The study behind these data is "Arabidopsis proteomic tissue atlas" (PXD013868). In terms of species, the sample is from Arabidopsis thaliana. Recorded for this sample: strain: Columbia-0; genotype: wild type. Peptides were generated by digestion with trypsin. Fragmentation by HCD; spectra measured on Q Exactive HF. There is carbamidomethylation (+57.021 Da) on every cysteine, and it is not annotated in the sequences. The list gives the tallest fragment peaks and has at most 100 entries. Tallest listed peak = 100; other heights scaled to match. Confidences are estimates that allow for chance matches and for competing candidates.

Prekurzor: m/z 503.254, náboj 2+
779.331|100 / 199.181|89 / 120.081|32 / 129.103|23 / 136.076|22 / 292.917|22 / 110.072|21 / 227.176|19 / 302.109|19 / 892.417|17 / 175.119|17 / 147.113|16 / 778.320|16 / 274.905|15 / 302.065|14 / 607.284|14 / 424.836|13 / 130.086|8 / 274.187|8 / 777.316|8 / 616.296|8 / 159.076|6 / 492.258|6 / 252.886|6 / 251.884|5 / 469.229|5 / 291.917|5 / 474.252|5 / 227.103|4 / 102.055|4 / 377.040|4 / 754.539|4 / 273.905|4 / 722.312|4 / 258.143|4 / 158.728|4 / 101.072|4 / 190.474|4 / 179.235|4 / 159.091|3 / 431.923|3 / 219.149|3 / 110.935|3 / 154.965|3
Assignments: 175.12 = y1 +R, 274.19 = y2 +V, 492.26 = y3 +W(diox), 607.28 = y4 +D, 722.31 = y5 +D, 779.33 = y6 +G, 892.42 = y7 +L, 227.18 = b2 +LL, 199.18 = a2, 159.09 = immonium W
Peptide: LLGDDW(diox)VR, probability 90%
Modifications: dioxidation on W6 | Molecular formula: C44H68N12O15 | Intensity explained: 46% | Backbone bonds with an ion: 7 of 7 | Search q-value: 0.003 | Precursor neutral mass: 1004.493 Da